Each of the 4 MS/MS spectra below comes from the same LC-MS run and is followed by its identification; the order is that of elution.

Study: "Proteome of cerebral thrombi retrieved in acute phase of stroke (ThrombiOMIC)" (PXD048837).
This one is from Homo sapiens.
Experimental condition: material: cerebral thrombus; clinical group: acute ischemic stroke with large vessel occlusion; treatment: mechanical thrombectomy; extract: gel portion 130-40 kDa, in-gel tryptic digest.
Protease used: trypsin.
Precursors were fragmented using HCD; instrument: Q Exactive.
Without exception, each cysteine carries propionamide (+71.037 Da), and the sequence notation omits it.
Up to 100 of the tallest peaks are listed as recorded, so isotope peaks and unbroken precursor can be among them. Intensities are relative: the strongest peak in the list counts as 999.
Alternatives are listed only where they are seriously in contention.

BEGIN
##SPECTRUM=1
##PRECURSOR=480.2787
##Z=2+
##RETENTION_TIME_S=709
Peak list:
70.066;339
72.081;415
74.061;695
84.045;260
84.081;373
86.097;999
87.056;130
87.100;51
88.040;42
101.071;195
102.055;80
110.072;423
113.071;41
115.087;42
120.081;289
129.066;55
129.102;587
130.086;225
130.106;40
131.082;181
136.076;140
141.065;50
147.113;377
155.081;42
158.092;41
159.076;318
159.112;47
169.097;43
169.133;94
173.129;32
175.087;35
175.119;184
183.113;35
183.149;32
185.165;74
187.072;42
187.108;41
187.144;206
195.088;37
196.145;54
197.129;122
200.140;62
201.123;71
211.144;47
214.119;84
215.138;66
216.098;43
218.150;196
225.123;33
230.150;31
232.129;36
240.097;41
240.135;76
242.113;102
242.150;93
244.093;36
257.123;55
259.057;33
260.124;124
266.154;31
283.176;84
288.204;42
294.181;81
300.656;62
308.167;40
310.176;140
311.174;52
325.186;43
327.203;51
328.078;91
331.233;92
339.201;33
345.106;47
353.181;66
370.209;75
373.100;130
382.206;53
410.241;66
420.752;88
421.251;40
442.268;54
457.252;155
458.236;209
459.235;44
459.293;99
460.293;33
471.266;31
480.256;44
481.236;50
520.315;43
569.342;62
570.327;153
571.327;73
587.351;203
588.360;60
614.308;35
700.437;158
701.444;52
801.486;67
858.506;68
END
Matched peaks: 147.11 (y1), 218.15 (y2), 331.23 (y3), 459.29 (y4), 230.15 (y4++), 587.35 (y5), 294.18 (y5++), 700.44 (y6), 801.49 (y7), 858.51 (y8), 159.08 (b2), 260.12 (b3), 129.10 (y1-H2O), 130.09 (y1-NH3), 200.14 (y2-H2O), 201.12 (y2-NH3), 442.27 (y4-NH3), 570.33 (y5-NH3), 420.75 (y8-H2O++), 141.07 (b2-H2O), 242.11 (b3-H2O), 74.06 (a1), 131.08 (a2), 232.13 (a3), 370.21 (internal LQQ), 84.05 (immonium Q-NH3), 84.08 (immonium K-NH3), 86.10 (immonium L/I), 101.07 (immonium Q), 87.10 (immonium L/I 13C), 130.11 (y1-H2O 13C), 421.25 (y8-H2O++ 13C), 460.29 (y4 13C), 571.33 (y5-NH3 13C), 588.36 (y5 13C), 701.44 (y6 13C)
Putative IDs:
- TGTLQQLAK - firm, 99%
Matched intensity: 54%
Bonds covered: 8 of 8
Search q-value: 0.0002
Protein match: C-type lectin domain family 1 member B (CLEC1B, Q9P126)
Residues: 70-78
Organism: Homo sapiens

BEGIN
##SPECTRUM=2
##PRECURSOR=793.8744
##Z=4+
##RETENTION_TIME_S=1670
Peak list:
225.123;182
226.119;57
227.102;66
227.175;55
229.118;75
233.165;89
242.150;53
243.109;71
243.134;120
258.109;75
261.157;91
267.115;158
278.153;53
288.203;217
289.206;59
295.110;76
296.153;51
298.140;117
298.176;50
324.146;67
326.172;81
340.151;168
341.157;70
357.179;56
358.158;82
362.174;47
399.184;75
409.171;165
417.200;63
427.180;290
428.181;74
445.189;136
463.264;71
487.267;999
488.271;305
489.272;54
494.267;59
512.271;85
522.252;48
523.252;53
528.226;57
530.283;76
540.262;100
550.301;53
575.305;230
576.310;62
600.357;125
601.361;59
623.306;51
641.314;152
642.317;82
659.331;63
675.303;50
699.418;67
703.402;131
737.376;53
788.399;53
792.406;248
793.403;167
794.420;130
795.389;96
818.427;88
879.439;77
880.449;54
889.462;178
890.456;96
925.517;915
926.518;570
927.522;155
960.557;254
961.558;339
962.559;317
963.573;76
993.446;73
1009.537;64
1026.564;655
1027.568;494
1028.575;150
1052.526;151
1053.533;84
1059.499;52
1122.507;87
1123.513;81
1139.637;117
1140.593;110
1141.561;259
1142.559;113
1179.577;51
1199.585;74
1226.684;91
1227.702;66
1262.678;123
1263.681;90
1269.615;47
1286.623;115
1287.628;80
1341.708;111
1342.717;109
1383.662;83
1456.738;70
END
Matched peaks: 575.31 (y5), 703.40 (y6), 818.43 (y7), 889.46 (y8), 1052.53 (y9), 1199.59 (y10), 1286.62 (y11), 1456.74 (y13), 362.17 (b3), 298.18 (b3-CH4SO), 576.31 (y5 13C), 1053.53 (y9 13C), 1287.63 (y11 13C)
Putative IDs:
- TLM(ox)FGSYLDDEKNWGLSFYADKPETTK - good, 90%
Matched intensity: 10%
Bonds covered: 9 of 26
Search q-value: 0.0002
Protein match: Alpha-1-acid glycoprotein 2 (ORM2, P19652)
Residues: 127-153
Organism: Homo sapiens
Probably co-isolated: ELDSITPEVLPGWK/2 at m/z 792.42, with 243.13 (b2), 358.16 (b3), 445.19 (b4), 487.27 (y4), 699.42 (y6), 925.52 (y8), 1026.56 (y9), 1139.64 (y10), 1226.68 (y11), 1341.71 (y12)

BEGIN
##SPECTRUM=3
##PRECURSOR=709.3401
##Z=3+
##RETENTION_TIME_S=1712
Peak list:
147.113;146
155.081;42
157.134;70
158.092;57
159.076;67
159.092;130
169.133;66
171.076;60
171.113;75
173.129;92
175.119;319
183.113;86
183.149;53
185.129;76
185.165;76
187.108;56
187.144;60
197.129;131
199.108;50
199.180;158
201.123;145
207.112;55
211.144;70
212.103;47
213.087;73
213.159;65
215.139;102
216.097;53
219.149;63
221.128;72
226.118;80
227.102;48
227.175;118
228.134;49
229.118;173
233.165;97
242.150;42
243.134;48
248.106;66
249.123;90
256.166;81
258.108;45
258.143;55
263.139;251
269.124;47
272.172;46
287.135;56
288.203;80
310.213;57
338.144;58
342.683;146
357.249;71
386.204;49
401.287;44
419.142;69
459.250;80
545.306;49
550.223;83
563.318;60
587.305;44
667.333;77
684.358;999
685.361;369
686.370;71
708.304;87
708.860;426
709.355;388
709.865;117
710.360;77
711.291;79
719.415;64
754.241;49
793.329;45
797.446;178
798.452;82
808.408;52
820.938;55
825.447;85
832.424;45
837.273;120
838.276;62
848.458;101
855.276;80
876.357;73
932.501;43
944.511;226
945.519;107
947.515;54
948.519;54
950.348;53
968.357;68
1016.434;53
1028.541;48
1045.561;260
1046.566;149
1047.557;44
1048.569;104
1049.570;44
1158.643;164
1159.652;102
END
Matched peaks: 175.12 (y1), 459.25 (y3), 587.31 (y4), 684.36 (y5), 342.68 (y5++), 797.45 (y6), 944.51 (y7), 1045.56 (y8), 1158.64 (y9), 754.24 (b6), 855.28 (b7), 968.36 (b8), 158.09 (y1-NH3), 667.33 (y5-NH3), 1028.54 (y8-NH3), 837.27 (b7-H2O), 950.35 (b8-H2O), 248.11 (a2), 685.36 (y5 13C), 686.37 (y5 13C2), 798.45 (y6 13C), 838.28 (b7-H2O 13C), 945.52 (y7 13C), 1046.57 (y8 13C), 1159.65 (y9 13C)
Putative IDs:
- CTSDM(ox)ETILTFIPQFHR - firm, 99%
Matched intensity: 39%
Bonds covered: 10 of 16
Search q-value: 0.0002
Protein match: Multimerin-1 (MMRN1, Q13201)
Residues: 765-781
Organism: Homo sapiens

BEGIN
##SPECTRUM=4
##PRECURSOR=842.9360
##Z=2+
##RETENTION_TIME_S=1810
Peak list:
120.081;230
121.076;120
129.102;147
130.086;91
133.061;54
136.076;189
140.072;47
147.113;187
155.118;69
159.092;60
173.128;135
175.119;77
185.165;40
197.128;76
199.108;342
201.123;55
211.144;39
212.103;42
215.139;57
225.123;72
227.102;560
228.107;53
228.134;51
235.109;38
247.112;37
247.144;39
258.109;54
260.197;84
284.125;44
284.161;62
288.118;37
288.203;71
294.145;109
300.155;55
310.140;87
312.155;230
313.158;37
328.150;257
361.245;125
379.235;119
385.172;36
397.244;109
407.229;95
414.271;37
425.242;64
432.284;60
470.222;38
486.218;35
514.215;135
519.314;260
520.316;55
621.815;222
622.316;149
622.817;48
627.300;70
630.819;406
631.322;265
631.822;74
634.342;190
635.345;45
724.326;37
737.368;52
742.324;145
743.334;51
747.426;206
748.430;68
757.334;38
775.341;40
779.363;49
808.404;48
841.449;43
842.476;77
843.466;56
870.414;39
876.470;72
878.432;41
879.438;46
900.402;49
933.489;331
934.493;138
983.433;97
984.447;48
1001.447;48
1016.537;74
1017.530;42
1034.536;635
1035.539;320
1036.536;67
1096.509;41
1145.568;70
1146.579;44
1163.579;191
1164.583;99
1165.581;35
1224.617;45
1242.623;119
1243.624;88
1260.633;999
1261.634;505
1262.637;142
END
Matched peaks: 147.11 (y1), 260.20 (y2), 361.25 (y3), 432.28 (y4), 519.31 (y5), 634.34 (y6), 747.43 (y7), 876.47 (y8), 933.49 (y9), 1034.54 (y10), 1163.58 (y11), 1260.63 (y12), 630.82 (y12++), 225.12 (b2), 312.16 (b3), 425.24 (b4), 129.10 (y1-H2O), 130.09 (y1-NH3), 414.27 (y4-H2O), 1145.57 (y11-H2O), 1242.62 (y12-H2O), 621.82 (y12-H2O++), 294.15 (b3-H2O), 407.23 (b4-H2O), 197.13 (a2), 284.16 (a3), 397.24 (a4), 173.13 (internal LS-CO), 199.11 (internal PE-CO), 201.12 (internal LS), 211.14 (internal LP), 215.14 (internal TL), 227.10 (internal PE), 288.12 (internal ETG), 300.16 (internal GEL), 310.14 (internal PET-H2O), 328.15 (internal PET), 385.17 (internal PETG), 514.22 (internal PETGE), 627.30 (internal PETGEL), 228.11 (internal PE 13C), 313.16 (b3 13C), 520.32 (y5 13C), 622.32 (y12-H2O++ 13C), 622.82 (y12-H2O++ 13C2), 631.32 (y12++ 13C), 631.82 (y12++ 13C2), 635.35 (y6 13C), 748.43 (y7 13C), 934.49 (y9 13C), 1035.54 (y10 13C), 1036.54 (y10 13C2), 1146.58 (y11-H2O 13C), 1164.58 (y11 13C), 1165.58 (y11 13C2), 1243.62 (y12-H2O 13C), 1261.63 (y12 13C), 1262.64 (y12 13C2)
Putative IDs:
- (pyro)-QLSLPETGELDSATLK - firm, 99%
Matched intensity: 78%
Bonds covered: 14 of 15
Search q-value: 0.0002
Protein match: Matrix metalloproteinase-9 (MMP9, P14780)
Residues: 77-92
Organism: Homo sapiens